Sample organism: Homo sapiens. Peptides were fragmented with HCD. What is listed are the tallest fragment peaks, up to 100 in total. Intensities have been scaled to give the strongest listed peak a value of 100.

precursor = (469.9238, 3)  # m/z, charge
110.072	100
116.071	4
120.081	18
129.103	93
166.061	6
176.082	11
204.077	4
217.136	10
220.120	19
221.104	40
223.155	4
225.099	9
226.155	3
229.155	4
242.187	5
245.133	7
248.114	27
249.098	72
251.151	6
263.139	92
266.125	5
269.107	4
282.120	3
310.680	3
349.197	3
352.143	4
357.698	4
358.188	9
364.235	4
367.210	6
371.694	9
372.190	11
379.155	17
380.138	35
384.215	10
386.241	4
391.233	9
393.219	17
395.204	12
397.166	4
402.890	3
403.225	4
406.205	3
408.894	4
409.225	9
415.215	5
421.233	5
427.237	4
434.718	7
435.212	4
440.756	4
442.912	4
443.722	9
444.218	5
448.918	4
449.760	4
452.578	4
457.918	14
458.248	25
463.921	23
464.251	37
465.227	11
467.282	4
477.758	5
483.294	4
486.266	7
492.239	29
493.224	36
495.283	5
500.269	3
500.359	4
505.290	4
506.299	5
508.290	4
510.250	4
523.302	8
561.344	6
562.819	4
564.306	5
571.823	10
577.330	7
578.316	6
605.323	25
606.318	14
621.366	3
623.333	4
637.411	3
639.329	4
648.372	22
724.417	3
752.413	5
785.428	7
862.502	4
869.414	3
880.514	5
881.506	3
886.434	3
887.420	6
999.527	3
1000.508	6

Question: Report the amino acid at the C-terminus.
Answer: Phenylalanine (F).

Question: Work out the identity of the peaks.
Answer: 263.139 y2 +PF, 391.233 y3 +K, 561.344 y5 +GI, 648.372 y6 +S, 785.428 y7 +H, 393.219 y7++, 449.760 y8++ +I, 506.299 y9++ +L, 571.823 y10++ +M, 427.237 y11+++ +H, 266.125 b2 +QH, 397.166 b3 +M, 510.250 b4 +L, 623.333 b5 +I, 384.215 y7-H2O++, 440.756 y8-H2O++, 562.819 y10-H2O++, 248.114 b2-H2O, 249.098 b2-NH3, 379.155 b3-H2O, 380.138 b3-NH3, 492.239 b4-H2O, 493.224 b4-NH3, 605.323 b5-H2O, 371.694 b6-H2O++, 372.190 b6-NH3++, 415.215 b7-H2O++, 886.434 b8-H2O, 887.420 b8-NH3, 443.722 b8-H2O++, 444.218 b8-NH3++, 999.527 b9-H2O, 1000.508 b9-NH3, 500.269 b9-H2O++, 564.306 b10-H2O++, 463.921 parent-H2O+++, 464.251 parent-NH3+++, 217.136 int(ML-CO), 223.155 int(IH-CO), 225.099 int(HS), 226.155 int(KP), 242.187 int(IK), 245.133 int(ML), 251.151 int(IH), 269.107 int(HM), 282.120 int(HSG), 364.235 int(LIH), 386.241 int(SGIK), 395.204 int(IHSG), 110.072 imm(H), 120.081 imm(F)

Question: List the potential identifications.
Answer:
- QHMLIHSGIKPF, 99%